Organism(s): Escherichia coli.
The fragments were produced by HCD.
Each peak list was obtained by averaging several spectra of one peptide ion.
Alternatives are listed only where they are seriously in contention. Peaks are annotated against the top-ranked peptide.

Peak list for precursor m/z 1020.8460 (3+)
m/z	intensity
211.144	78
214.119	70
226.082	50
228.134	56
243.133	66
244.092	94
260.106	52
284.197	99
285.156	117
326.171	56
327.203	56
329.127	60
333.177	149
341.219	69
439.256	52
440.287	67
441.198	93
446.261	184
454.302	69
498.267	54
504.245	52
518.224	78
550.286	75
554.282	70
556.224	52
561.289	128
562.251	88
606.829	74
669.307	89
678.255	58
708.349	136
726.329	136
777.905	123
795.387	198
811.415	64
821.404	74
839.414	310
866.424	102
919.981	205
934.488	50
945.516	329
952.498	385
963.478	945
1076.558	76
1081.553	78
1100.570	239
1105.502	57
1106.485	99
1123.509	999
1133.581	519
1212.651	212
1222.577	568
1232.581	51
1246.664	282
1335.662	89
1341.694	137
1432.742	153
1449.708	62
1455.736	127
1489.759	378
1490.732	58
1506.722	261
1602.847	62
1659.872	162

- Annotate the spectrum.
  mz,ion
333.177,y3 +GEK
446.261,y4 +L
561.289,y5 +D
708.349,y6 +F
795.387,y7 +S
866.424,y8 +A
963.478,y9 +P
1123.509,y10 +C(+57.02)
1222.577,y11 +V
1335.662,y12 +L
1449.708,y13 +N
1506.722,y14 +G
211.144,b2 +LP
439.256,b4 +LD
554.282,b5 +D
669.307,b6 +N(+0.98)
726.329,b7 +G
839.414,b8 +I
952.498,b9 +L
1212.651,b11 +FI
1341.694,b12 +E
1455.736,b13 +N
1105.502,y10-18
1106.485,y10-17
821.404,b8-18
934.488,b9-18
1081.553,b10-18
811.415,a8
214.119,int(NV)
226.082,int(EN-18)
228.134,int(NL)
243.133,int(IE)
244.092,int(EN)
260.106,int(VC(+57.02))
284.197,int(GIL)
285.156,int(GNL)
326.171,int(PLD)
327.203,int(NLV)
329.127,int(C(+57.02)PA)
441.198,int(PLDD)
504.245,int(FIEN)
518.224,int(PASFD)
556.224,int(PLDDN(+0.98))

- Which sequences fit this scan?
    LPLDDN(+0.98)GILFIENVGNLVC(+57.02)PASFDLGEK (confidence 0.99)